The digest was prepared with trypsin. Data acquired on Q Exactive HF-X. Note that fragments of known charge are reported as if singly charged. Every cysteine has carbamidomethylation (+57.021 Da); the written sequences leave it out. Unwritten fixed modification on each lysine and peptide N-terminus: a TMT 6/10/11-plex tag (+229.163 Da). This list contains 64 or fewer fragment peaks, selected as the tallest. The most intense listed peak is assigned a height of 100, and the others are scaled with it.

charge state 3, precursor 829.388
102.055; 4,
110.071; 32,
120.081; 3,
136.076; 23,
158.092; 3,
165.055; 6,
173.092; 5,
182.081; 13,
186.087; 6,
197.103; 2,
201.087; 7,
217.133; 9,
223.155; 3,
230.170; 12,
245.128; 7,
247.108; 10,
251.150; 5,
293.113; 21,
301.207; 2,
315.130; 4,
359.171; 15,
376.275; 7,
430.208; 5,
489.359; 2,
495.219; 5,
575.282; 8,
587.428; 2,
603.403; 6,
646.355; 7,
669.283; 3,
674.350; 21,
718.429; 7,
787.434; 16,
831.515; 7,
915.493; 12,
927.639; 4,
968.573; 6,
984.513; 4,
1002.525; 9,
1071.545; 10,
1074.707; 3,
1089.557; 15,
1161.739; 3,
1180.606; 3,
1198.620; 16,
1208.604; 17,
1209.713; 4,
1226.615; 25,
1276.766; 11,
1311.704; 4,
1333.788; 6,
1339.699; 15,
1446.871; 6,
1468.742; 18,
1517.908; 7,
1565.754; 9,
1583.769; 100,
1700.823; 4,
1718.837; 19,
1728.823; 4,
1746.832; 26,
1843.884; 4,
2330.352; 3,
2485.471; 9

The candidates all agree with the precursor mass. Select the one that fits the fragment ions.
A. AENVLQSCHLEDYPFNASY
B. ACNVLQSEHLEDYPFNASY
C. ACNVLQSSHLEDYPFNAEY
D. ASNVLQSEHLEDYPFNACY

Pick C, ACNVLQSSHLEDYPFNAEY. How many b and y ions match? 2 for A, 7 for B, 14 for C and 2 for D.

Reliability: 99%
Fragment matches: 1583.769 = b12, 110.071 = H immonium, 1746.832 = b13, 1226.615 = b9, 136.076 = Y immonium, 293.113 = y2-H2O, 674.350 = b4, 1718.837 = a13, 1468.742 = b11, 1208.604 = b9-H2O, 787.434 = b5, 1198.620 = a9, 1339.699 = b10, 359.171 = PFN internal, 1089.557 = b8, 182.081 = y1, 915.493 = b6, 230.170 = whole tag, 1071.545 = b8-H2O, 217.133 = PF-CO internal, 1565.754 = b12-H2O, 1002.525 = b7, 575.282 = b3, 646.355 = a4, 201.087 = AE internal, 245.128 = PF internal, 186.087 = NA internal, 430.208 = PFNA internal, 173.092 = AE-CO internal, 495.219 = HLED internal, 251.150 = HL internal, 1728.823 = b13-H2O, 315.130 = NAE internal, 1843.884 = b14, 102.055 = E immonium, 984.513 = b7-H2O, 1311.704 = a10, 158.092 = NA-CO internal, 120.081 = F immonium, 223.155 = HL-CO internal, 301.207 = b1